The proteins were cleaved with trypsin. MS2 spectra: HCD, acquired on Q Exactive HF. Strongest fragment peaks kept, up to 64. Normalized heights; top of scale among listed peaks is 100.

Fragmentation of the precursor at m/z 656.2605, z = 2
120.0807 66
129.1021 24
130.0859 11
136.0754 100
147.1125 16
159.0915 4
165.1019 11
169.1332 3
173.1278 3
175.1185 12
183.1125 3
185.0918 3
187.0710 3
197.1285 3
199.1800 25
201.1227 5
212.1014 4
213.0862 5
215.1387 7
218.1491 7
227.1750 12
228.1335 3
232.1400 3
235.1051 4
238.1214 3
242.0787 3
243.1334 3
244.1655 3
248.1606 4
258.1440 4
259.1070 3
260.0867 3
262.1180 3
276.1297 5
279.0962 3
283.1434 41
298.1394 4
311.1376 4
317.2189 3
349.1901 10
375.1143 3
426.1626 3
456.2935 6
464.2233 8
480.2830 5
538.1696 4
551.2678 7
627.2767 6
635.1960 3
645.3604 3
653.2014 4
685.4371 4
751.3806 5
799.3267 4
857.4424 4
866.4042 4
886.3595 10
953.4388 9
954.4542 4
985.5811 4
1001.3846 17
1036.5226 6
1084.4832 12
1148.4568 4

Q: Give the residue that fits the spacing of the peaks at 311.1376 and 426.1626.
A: Between the peaks lies a gap of 115.0250, matching aspartate (D), for which the residue mass is 115.0269.

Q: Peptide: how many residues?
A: Its length is 11 residues.

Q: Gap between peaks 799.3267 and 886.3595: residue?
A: Gap 87.0328: serine (S), residue mass 87.0320.

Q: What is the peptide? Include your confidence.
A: YFDSGDYN[+0.9840]MAK, probability 0.99

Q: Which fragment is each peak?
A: imm(F) (120.0807), y1-H2O (129.1021), y1-NH3 (130.0859), imm(Y) (136.0754), y1 (147.1125), y2-NH3 (201.1227), y2 (218.1491), int DSG-H2O (242.0787), int DSG (260.0867), int DY (279.0962), a2 (283.1434), b2 (311.1376), y3 (349.1901), int DSGD (375.1143), b3 (426.1626), y5 (627.2767), y7 (799.3267), y8 (886.3595), y9 (1001.3846), y10 (1148.4568)

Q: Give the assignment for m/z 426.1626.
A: The signal at m/z 426.1626 corresponds to b3, namely the first 3 residues (YFD), charge 1+.

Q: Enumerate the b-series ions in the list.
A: b2 and b3.